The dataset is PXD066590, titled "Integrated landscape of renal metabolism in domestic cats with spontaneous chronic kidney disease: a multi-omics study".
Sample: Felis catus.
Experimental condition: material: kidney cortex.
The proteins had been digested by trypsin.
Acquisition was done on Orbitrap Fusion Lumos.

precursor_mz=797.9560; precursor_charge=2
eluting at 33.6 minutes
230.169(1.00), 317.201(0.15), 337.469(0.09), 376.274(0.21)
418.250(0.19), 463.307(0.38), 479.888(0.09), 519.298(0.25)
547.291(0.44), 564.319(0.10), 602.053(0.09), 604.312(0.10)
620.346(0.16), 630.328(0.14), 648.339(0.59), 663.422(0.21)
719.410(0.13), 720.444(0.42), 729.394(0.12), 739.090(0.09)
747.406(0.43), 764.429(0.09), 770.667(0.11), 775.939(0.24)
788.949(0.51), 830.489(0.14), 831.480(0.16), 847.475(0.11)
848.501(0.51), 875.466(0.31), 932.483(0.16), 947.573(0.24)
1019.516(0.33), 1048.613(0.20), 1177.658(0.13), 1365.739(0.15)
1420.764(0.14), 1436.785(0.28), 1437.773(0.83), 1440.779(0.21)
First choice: [+229.1629]-STETVQGSISK[+229.1629] (confident, 99%)
Elemental formula: C62[13C]8H121N15[15N]2O24 | Calculated monoisotopic mass: 1593.8979 Da | Precursor error: -0.3 ppm | Matched intensity: 75% | Bonds covered: 10 of 10 | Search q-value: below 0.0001 | Protein match: Histidine kinase/HSP90-like ATPase domain-containing protein (TRAP1, A0ABI7WSF0) | Species: Felis catus | Order not fixed by the main ion series: none
Annotation:
| m/z | ion |
|---|---|
| 230.169 | whole tag |
| 317.201 | b1 |
| 376.274 | y1 |
| 418.250 | b2 |
| 463.307 | y2 |
| 519.298 | a3 |
| 547.291 | b3 |
| 620.346 | a4 |
| 630.328 | b4-H2O |
| 648.339 | b4 |
| 663.422 | y4 |
| 719.410 | a5 |
| 720.444 | y5 |
| 729.394 | b5-H2O |
| 747.406 | b5 |
| 788.949 | prec-H2O++ |
| 830.489 | y6-H2O |
| 831.480 | y6-NH3 |
| 847.475 | a6 |
| 848.501 | y6 |
| 875.466 | b6 |
| 932.483 | b7 |
| 947.573 | y7 |
| 1019.516 | b8 |
| 1048.613 | y8 |
| 1177.658 | y9 |